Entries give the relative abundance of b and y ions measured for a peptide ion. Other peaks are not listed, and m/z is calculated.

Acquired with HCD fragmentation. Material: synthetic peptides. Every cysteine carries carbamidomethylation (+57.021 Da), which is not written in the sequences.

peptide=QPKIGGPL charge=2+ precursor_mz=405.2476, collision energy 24
132.102	30	y1
229.155	100	y2
286.176	14	y3
339.700	13	b7^2
341.218	3	y7^2
343.198	10	y4
581.341	3	b6
584.377	9	y6
678.393	2	b7
681.429	5	y7

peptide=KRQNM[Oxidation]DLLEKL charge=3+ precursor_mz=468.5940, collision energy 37
132.102	47	y1
207.135	2	b3^2
260.197	63	y2
264.156	3	b4^2
285.203	7	b2
337.674	6	b5^2
389.239	23	y3
395.187	100	b6^2
413.262	9	b3
451.729	46	b7^2
502.324	24	y4
508.271	13	b8^2
527.305	20	b4
572.793	6	b9^2
615.408	8	y5
674.340	6	b5
730.435	4	y6
789.367	33	b6
902.451	20	b7
1015.535	9	b8
1144.578	6	b9

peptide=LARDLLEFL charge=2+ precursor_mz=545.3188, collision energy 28
132.102	18	y1
185.128	1	b2
279.170	44	y2
285.174	1	b5^2
341.230	1	b3
341.716	2	b6^2
406.237	6	b7^2
408.213	1	y3
456.257	2	b4
479.771	2	b8^2
521.297	1	y4
569.341	7	b5
682.425	21	b6
811.467	100	b7
905.509	1	y7
958.536	25	b8
976.546	1	y8

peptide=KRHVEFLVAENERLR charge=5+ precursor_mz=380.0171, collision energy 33
175.119	51	y1
211.635	1	b3^2
222.656	6	y3^2
261.169	2	b4^2
285.203	1	b2
287.177	2	y4^2
288.203	15	y2
304.180	1	b7^3
325.690	8	b5^2
344.198	18	y5^2
399.224	32	b6^2
408.720	19	y6^2
422.262	2	b3
444.238	100	y7^2
455.767	18	b7^2
493.773	21	y8^2
521.331	3	b4
605.341	5	b10^2
650.373	7	b5
662.362	17	b11^2
687.390	1	y5
797.442	5	b6
910.526	1	b7

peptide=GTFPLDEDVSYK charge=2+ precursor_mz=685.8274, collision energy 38
147.113	49	y1
159.076	13	b2
306.145	4	b3
310.176	52	y2
397.208	91	y3
496.277	62	y4
533.259	35	y9^2
611.304	28	y5
740.346	35	y6
855.373	100	y7
968.457	68	y8
1065.510	54	y9
1212.578	2	y10

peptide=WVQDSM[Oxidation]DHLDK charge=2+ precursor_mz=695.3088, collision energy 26
147.113	6	y1
262.140	17	y2
286.155	55	b2
375.224	5	y3
414.214	18	b3
512.283	12	y4
529.241	5	b4
552.735	51	y9^2
602.269	32	y10^2
627.310	5	y5
861.377	22	y7
878.335	5	b7
976.404	54	y8
1015.394	8	b8
1104.463	100	y9
1128.478	9	b9
1203.531	23	y10

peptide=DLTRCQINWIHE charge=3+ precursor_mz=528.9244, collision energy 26
148.060	8	y1
229.118	20	b2
243.637	1	b4^2
285.119	32	y2
292.645	1	y4^2
323.652	2	b5^2
330.166	2	b3
349.666	3	y5^2
387.682	13	b6^2
398.203	12	y3
406.208	1	y6^2
444.224	6	b7^2
486.267	3	b4
501.245	2	b8^2
550.253	1	y8^2
584.283	14	y4
594.285	3	b9^2
628.304	10	y9^2
678.828	100	y10^2
698.326	41	y5
735.370	1	y11^2
774.356	26	b6
811.410	7	y6
887.440	4	b7
1001.483	1	b8

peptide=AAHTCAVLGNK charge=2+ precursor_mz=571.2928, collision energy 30
143.081	4	b2
147.113	24	y1
261.156	16	y2
280.140	53	b3
318.177	39	y3
381.188	18	b4
431.261	27	y4
500.256	100	y9^2
530.330	8	y5
535.774	15	y10^2
601.367	10	y6
612.256	24	b6
711.324	51	b7
761.397	28	y7
824.408	16	b8
862.445	58	y8
881.430	10	b9
995.473	6	b10
999.504	6	y9

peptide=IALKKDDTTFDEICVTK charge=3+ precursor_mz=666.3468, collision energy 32
147.113	19	y1
185.128	75	b2
248.160	42	y2
298.213	7	b3
310.675	2	y5^2
347.229	19	y3
375.197	2	y6^2
392.732	5	b7^2
426.307	2	b4
443.256	3	b8^2
493.779	3	b9^2
506.244	5	y8^2
507.260	55	y4
554.402	1	b5
567.314	3	b10^2
620.344	37	y5
624.827	16	b11^2
669.429	3	b6
689.348	22	b12^2
745.891	4	b13^2
749.386	45	y6
786.367	14	y13^2
825.906	1	b14^2
850.414	14	y14^2
864.413	100	y7
885.504	7	b8
906.956	13	y15^2
942.475	16	y16^2
986.552	9	b9
1011.482	51	y8
1112.529	12	y9
1213.577	4	y10
1248.647	2	b11
1328.604	3	y11
1377.690	3	b12
1443.631	6	y12
1571.726	2	y13

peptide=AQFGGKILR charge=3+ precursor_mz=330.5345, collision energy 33
175.119	70	y1
200.103	12	b2
265.195	8	y4^2
288.203	56	y2
293.705	13	y5^2
322.216	42	y6^2
395.750	14	y7^2
401.287	86	y3
529.382	17	y4
586.404	27	y5
643.425	100	y6
790.493	6	y7

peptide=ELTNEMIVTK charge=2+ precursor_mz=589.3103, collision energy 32
147.113	56	y1
243.134	58	b2
248.160	100	y2
344.182	7	b3
347.229	74	y3
458.225	15	b4
460.313	47	y4
468.247	9	y8^2
591.353	64	y5
720.396	62	y6
834.439	51	y7
935.487	100	y8